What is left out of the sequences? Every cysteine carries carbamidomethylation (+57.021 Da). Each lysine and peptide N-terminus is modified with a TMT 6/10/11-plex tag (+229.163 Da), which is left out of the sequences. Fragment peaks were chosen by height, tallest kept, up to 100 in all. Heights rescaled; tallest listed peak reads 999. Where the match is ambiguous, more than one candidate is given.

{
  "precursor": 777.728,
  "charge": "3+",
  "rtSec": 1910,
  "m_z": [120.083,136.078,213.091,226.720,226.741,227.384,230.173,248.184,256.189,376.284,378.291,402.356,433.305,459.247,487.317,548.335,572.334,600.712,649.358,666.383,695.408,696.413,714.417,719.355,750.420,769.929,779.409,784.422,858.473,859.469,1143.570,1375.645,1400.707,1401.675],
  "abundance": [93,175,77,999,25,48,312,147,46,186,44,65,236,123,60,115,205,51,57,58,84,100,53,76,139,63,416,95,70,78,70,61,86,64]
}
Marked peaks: 376.284 y1 +K, 433.305 y2 +G, 548.335 y3 +D, 695.408 y4 +F, 858.473 y5 +Y, 459.247 b3 +GGD, 572.334 b4 +L, 784.422 b6 +PD, 120.083 imm(F), 136.078 imm(Y), 230.173 cleaved tag
Putative peptide: GGDLPDSSDSVDVYFDGK [0.90]
Modified residues: only the fixed ones | Monoisotopic mass: 2330.1320 Da | Share of listed intensity explained: 37%

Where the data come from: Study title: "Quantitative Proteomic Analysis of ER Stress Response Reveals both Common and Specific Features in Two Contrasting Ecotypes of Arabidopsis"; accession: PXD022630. Taxonomy: Arabidopsis thaliana. The peptides result from digestion with trypsin. The measurements used Q Exactive as the mass spectrometer and HCD for fragmentation.